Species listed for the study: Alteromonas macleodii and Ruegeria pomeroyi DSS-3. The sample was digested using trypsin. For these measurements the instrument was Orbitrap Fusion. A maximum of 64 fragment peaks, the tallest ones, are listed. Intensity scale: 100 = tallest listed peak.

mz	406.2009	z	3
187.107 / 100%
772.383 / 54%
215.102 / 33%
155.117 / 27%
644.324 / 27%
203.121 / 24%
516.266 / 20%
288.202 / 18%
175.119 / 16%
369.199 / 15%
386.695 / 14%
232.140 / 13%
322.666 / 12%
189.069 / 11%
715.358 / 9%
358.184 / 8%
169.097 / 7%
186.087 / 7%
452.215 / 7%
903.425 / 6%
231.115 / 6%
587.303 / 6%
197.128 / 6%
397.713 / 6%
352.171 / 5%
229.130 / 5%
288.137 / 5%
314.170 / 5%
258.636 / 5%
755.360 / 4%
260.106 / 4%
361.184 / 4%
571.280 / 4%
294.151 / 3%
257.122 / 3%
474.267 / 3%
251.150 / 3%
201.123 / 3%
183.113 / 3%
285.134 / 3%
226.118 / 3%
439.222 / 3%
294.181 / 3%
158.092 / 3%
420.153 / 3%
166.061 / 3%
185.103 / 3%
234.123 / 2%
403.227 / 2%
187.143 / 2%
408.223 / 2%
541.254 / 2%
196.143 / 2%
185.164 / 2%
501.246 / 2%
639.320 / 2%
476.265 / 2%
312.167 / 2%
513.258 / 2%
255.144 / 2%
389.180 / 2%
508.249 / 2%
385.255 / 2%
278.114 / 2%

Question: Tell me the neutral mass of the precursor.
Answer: Mass (neutral) 1215.581 Da, computed as (m/z − 1.00728) × 3.

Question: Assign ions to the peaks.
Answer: 175.12 y1 +R, 232.14 y2 +G, 369.20 y3 +H, 185.10 y3++, 516.27 y4 +F, 258.64 y4++, 587.30 y5 +A, 644.32 y6 +G, 322.67 y6++, 715.36 y7 +A, 358.18 y7++, 772.38 y8 +G, 386.70 y8++, 903.43 y9 +M, 452.22 y9++, 215.10 b2 +DV, 314.17 b3 +V, 158.09 y1-NH3, 352.17 y3-NH3, 755.36 y8-NH3, 187.11 a2, 186.09 internal GAG, 189.07 internal MG, 203.12 internal VM-CO, 231.12 internal VM, 257.12 internal GAGA, 260.11 internal MGA, 285.13 internal FH, 288.14 internal VMG

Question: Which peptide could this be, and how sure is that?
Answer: DVVMGAGAFHGR
Confidence: very strong, 99%

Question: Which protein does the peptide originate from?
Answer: Phenylacetic acid degradation protein PaaZ (paaZ, Q5LVG7, Ruegeria pomeroyi), residues 441 to 452.

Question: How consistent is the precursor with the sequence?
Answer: Calculated m/z: 406.2012; error: -0.8 ppm.

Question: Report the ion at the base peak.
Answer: m/z 187.107 is a2: the first 2 residues (DV), charge 1+, minus CO.

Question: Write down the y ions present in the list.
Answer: y1, y2, y3, y4, y5, y6, y7, y8 and y9.